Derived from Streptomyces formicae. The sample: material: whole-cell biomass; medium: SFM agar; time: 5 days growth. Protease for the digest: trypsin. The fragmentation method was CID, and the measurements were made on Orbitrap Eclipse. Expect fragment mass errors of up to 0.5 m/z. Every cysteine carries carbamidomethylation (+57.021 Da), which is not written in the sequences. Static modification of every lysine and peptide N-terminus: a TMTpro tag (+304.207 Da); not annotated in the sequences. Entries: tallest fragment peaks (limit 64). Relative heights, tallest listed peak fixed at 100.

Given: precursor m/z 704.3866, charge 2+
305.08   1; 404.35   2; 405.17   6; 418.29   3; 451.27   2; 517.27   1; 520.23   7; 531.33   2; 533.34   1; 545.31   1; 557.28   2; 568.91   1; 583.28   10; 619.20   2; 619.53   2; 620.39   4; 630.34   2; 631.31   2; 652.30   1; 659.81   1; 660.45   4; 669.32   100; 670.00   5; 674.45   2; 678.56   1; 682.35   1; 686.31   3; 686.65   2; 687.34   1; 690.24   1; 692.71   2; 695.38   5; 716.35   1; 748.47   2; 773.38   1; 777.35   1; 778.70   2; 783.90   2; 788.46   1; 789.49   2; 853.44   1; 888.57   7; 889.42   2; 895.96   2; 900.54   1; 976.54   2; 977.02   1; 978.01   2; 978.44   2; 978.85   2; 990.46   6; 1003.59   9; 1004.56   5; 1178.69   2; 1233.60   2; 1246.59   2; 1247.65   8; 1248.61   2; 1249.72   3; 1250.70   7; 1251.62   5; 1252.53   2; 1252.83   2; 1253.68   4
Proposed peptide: LIEIDDTER
Estimated probability: 90%
Other candidates: -
Bonds covered: 4 of 8 | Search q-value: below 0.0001 | Measured neutral mass: 1406.759 Da | Residues the ladder does not order: I2-E3, I4-D5, T7-R9
Peaks accounted for:
- 405.17: y3
- 418.29: b1
- 520.23: y4
- 660.45: b3
- 695.38: precursor-H2O²⁺
- 888.57: b5
- 889.42: b5 13C
- 990.46: y8
- 1003.59: b6
- 1004.56: b6 13C